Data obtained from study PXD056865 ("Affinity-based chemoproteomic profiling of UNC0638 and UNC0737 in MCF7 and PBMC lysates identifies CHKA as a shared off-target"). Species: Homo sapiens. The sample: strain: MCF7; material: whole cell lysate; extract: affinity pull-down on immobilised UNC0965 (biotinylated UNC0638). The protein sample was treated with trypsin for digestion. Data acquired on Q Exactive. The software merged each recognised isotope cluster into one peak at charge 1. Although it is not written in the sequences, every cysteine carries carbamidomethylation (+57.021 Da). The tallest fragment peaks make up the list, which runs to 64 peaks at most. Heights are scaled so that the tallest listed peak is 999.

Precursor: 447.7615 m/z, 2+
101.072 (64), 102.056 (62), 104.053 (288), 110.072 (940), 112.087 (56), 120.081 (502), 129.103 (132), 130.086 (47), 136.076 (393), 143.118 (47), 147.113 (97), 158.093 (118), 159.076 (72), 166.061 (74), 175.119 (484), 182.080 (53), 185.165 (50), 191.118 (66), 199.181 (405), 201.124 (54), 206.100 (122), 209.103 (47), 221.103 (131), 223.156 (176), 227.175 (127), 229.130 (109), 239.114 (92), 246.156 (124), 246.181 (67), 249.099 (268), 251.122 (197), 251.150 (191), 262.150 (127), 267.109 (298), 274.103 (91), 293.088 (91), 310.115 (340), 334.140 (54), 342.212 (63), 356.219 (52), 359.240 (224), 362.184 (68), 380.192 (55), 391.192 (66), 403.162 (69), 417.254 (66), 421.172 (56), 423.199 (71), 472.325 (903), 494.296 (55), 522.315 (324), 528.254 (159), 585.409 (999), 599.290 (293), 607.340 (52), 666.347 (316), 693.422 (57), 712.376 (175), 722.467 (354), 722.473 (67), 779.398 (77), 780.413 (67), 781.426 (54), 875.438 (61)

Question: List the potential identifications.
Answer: [Carbamyl]-EHLLLAR (0.90)

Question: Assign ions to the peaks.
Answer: 175.12: y(1); 246.16: y(2); 359.24: y(3); 472.33: y(4); 585.41: y(5); 722.47: y(6); 310.12: b(2); 423.20: b(3); 158.09: y(1)-NH3; 229.13: y(2)-NH3; 342.21: y(3)-NH3; 199.18: int LL-CO; 223.16: int HL-CO; 227.18: int LL; 251.15: int HL; 102.06: Imm-E; 110.07: Imm-H; 112.09: Imm-R-NH3

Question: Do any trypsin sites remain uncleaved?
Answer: None were missed.

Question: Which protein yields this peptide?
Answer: Elongation factor Tu, mitochondrial (TUFM, P49411), residues 166 to 172.

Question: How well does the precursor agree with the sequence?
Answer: The error is +0.2 ppm relative to the theoretical m/z of 447.7614.